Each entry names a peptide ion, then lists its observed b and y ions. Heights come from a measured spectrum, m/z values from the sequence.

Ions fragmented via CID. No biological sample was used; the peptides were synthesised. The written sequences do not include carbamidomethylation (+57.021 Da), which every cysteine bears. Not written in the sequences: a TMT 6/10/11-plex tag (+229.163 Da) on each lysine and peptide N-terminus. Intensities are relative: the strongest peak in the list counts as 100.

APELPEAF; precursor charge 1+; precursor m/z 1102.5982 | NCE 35
398.260	2	b2
463.219	24	y4
527.303	68	b3
576.303	8	y5
640.387	100	b4
737.440	4	b5
802.398	51	y7
866.482	44	b6
937.519	63	b7

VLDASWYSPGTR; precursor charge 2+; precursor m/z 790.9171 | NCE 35
329.239	21	b1
430.241	13	y4
442.323	11	b2
477.227	1	y8++
517.273	12	y5
557.350	98	b3
628.387	11	b4
680.336	12	y6
715.419	13	b5
866.416	8	y7
901.498	10	b6
953.448	11	y8
1024.485	100	y9
1064.561	20	b7
1139.512	22	y10
1151.593	24	b8
1252.596	30	y11
1406.715	5	b11

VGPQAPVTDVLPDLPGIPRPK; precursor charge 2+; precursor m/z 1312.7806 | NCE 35
473.328	2	y2
611.371	9	b4
682.409	14	b5
726.482	9	y4
765.982	2	y12++
779.461	1	b6
839.566	1	y5
874.019	1	y14++
878.530	5	b7
896.588	3	y6
972.080	3	y16++
979.577	4	b8
993.641	21	y7
1007.599	2	y17++
1071.628	2	y18++
1076.620	3	b19++
1094.604	32	b9
1106.725	100	y8
1120.154	4	y19++
1148.665	12	y20++
1193.673	17	b10
1221.752	3	y9
1318.804	15	y10
1431.889	9	y11
1518.837	50	b13
1530.957	22	y12
1631.921	9	b14
1645.984	4	y13
1747.031	6	y14
1785.995	1	b16
1846.100	1	y15
1899.079	4	b17
1943.153	18	y16

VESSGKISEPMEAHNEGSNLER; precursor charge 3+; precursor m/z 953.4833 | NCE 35
329.239	6	b1
417.246	2	y3
458.281	12	b2
459.717	3	y8++
523.816	21	b6++
528.247	3	y9++
531.289	4	y4
545.313	5	b3
563.765	2	y10++
580.358	18	b7++
618.321	3	y5
623.874	19	b8++
628.287	1	y11++
632.345	4	b4
675.342	36	y6
688.395	100	b9++
689.367	15	b5
693.807	4	y12++
736.922	10	b10++
742.333	21	y13++
802.442	20	b11++
804.385	18	y7
806.855	4	y14++
850.371	5	y15++
866.963	68	b12++
902.482	46	b13++
906.913	4	y16++
918.428	37	y8
971.011	10	b14++
1028.033	23	b15++
1046.625	7	b6
1055.486	22	y9
1085.542	3	y17++
1092.554	28	b16++
1114.052	9	y18++
1121.065	5	b17++
1126.524	34	y10
1157.568	7	y19++
1159.709	7	b7
1164.581	2	b18++
1201.084	14	y20++
1221.602	9	b19++
1246.741	5	b8
1255.566	9	y11
1265.606	22	y21++
1278.144	4	b20++
1342.666	43	b21++
1375.783	20	b9
1386.607	4	y12
1483.659	40	y13
1603.877	2	b11
1612.702	3	y14
1699.734	7	y15
1732.919	3	b12
1803.956	1	b13
1812.818	2	y16

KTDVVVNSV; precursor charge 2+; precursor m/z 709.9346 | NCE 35
319.161	2	y3
418.230	1	y4
451.789	24	b4++
501.323	39	b5++
550.858	87	b6++
587.428	4	b1
607.879	100	b7++
616.366	3	y6
651.395	74	b8++
688.476	4	b2
803.503	14	b3
902.571	8	b4
1001.640	20	b5
1100.708	16	b6
1214.751	1	b7

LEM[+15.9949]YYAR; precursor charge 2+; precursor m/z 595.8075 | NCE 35
175.119	20	y1
246.156	6	y2
343.254	48	b1
409.219	8	y3
472.297	100	b2
572.283	21	y4
619.332	27	b3
719.318	67	y5
782.396	73	b4
848.361	35	y6
945.459	63	b5
1016.496	79	b6

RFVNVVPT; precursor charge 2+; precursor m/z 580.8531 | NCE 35
217.118	27	y2
316.187	2	y3
373.729	3	b4++
423.263	29	b5++
472.798	100	b6++
521.324	18	b7++
632.408	1	b3
746.451	2	b4
845.519	13	b5
944.588	87	b6